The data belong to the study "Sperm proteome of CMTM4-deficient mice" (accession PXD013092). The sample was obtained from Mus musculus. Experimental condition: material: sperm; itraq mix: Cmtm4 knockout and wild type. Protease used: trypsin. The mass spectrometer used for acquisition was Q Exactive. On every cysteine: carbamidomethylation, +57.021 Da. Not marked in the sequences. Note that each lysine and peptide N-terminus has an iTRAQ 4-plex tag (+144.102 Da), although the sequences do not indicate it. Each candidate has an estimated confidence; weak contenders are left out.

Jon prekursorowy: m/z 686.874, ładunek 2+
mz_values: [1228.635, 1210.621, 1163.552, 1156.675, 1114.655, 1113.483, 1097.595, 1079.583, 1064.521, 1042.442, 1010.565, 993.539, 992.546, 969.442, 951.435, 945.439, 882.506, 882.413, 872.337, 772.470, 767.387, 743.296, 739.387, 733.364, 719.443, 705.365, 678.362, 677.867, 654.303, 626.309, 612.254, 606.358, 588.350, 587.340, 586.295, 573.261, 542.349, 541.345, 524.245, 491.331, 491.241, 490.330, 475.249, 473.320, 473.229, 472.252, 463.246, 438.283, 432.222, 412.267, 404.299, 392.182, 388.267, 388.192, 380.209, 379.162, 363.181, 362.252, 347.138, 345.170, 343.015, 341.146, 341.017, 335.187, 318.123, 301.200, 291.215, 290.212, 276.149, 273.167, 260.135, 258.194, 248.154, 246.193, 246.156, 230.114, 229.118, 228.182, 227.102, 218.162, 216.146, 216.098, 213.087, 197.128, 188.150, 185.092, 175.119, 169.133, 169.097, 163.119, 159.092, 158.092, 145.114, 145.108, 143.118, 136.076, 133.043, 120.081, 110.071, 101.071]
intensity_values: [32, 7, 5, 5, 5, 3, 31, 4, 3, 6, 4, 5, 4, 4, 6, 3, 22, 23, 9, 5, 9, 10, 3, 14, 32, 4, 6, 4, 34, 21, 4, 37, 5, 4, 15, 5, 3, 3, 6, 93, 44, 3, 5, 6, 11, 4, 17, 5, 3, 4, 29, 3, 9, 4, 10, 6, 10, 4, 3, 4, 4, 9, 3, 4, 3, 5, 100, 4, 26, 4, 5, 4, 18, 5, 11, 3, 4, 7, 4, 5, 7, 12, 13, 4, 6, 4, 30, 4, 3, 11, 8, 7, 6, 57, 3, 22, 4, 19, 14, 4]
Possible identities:
1) MSQYLDSLK (99%)
Elemental formula: C55[13C]6H101N13[15N]2O18S
Theoretical neutral mass: 1371.7312 Da
Share of listed intensity explained: 63%
Bond coverage: 8 of 8
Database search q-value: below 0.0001
Source protein: NADH-cytochrome b5 reductase 1 (Cyb5r1, Q9DB73)
Residues: 131-139
Neutral mass: 1371.733 Da
Matched peaks: Imm-Q (101.071), Imm-Y (136.076), tag ion (145.108), int(SQ) (216.098), int(LD) (229.118), a(1) (248.154), b(1) (276.149), y(1) (291.215), a(2) (335.187), b(2)-H2O (345.170), b(2) (363.181), int(SQY) (379.162), int(YLD) (392.182), y(2) (404.299), a(3) (463.246), b(3)-H2O (473.229), y(3)-H2O (473.320), b(3) (491.241), y(3) (491.331), y(4)-H2O (588.350), y(4) (606.358), a(4) (626.309), b(4) (654.303), p-H2O(2+) (677.867), p-NH3(2+) (678.362), y(5) (719.443), b(5) (767.387), b(6) (882.413), y(6) (882.506), b(7)-H2O (951.435), b(7) (969.442), y(7)-H2O (992.546), y(7)-NH3 (993.539), y(7) (1010.565), b(8)-H2O (1064.521), y(8)-H2O (1079.583), y(8) (1097.595)